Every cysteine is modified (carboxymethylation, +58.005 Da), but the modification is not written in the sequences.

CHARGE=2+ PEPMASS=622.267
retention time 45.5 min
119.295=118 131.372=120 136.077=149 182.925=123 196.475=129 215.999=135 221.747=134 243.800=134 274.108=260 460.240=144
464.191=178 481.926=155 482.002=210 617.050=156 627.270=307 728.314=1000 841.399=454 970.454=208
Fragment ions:
- 136.077: imm. Y
- 274.108: b3
- 464.191: y3
- 728.314: y5
- 841.399: y6
Top candidate: TGDEITYQCR
Certainty: 90%
PTMs: only the fixed ones
Monoisotopic mass: 1242.5187 Da
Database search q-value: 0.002
Precursor neutral mass: 1242.519 Da

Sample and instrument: Digestion protease: trypsin. Spectrometer: Orbitrap Fusion.